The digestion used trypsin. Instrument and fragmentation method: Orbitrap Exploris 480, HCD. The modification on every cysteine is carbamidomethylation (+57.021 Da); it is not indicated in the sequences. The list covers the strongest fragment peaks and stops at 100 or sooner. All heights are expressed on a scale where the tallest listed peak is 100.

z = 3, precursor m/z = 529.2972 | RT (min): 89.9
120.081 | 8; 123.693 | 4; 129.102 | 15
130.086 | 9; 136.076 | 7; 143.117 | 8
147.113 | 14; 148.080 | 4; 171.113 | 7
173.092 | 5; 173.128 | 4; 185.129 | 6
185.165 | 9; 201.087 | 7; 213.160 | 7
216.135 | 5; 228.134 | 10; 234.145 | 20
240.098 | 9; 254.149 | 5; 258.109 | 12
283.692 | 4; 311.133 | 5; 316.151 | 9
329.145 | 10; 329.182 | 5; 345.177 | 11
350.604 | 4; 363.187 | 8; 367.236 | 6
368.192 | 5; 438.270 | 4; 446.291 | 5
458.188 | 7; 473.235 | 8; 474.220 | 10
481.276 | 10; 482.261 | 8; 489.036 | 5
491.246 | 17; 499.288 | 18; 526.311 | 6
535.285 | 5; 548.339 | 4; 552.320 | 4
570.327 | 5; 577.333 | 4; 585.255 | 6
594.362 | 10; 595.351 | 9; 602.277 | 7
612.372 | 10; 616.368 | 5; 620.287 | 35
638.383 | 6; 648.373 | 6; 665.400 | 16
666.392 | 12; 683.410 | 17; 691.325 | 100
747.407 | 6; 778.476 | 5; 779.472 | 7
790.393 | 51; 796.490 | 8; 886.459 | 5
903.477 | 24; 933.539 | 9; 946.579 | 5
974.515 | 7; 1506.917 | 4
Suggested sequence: LGTLNLALVAEQESK (very strong)
Mods: none | Molecular formula: C69H120N18O24 | Mass error: -1.6 ppm | Bonds covered: 11 of 14 | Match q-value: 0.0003 | Order taken from the database: L1-G2, T3-N5
Annotated peaks: 129.102 y1-H2O, 130.086 y1-NH3, 143.117 a2, 147.113 y1, 171.113 b2, 173.092 y3-H2O^2, 185.129 internal LA, 185.165 internal LV-CO, 201.087 internal AE, 213.160 internal LV, 216.135 y2-H2O, 228.134 internal LN, 234.145 y2, 240.098 internal EQ-H2O, 254.149 b3-H2O, 258.109 internal EQ, 311.133 internal AEQ-H2O, 329.145 internal AEQ, 329.182 internal TLN, 345.177 y3-H2O, 363.187 y3, 367.236 b4-H2O, 458.188 internal AEQE, 473.235 y4-H2O, 474.220 y4-NH3, 481.276 b5-H2O, 482.261 b5-NH3, 491.246 y4, 499.288 b5, 594.362 b6-H2O, 602.277 y5-H2O, 612.372 b6, 620.287 y5, 665.400 b7-H2O, 683.410 b7, 691.325 y6, 778.476 b8-H2O, 779.472 b8-NH3, 790.393 y7, 796.490 b8, 886.459 y8-NH3, 903.477 y8, 974.515 y9